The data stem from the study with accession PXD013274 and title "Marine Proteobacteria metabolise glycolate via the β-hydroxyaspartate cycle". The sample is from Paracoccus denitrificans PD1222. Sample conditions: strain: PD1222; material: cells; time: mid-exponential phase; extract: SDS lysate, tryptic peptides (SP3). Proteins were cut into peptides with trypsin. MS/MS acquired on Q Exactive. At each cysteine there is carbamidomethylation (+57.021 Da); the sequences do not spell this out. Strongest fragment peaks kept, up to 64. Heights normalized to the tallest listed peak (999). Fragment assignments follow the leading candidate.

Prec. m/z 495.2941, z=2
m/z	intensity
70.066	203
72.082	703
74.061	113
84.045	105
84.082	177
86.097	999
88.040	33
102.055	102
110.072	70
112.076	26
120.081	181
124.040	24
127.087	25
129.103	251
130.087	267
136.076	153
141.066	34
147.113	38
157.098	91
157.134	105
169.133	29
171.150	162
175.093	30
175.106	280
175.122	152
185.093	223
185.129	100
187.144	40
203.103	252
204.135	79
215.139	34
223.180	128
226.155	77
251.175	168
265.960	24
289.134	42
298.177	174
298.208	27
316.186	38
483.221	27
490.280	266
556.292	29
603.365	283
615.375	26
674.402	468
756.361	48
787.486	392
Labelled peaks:
- a1, 74.061
- Imm-L/I, 86.097
- internal-LA-CO, 157.134
- a2, 175.106
- y1, 175.122
- b2-H2O, 185.093
- internal-LA, 185.129
- internal-TL-CO, 187.144
- b2, 203.103
- internal-TL, 215.139
- y2-NH3, 289.134
- b3-H2O, 298.177
- b3, 316.186
- y4, 490.280
- y5, 603.365
- y6, 674.402
- y7, 787.486
Top candidate: TTLALAIMR, probability 99%
Modifications: none
Molecular formula: C43H80N12O12S
Precursor mass error: -0.3 ppm
Explained intensity: 54%
Bonds covered: 5 of 8
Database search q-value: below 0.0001
Taxon: Paracoccus denitrificans
Measured neutral mass: 988.574 Da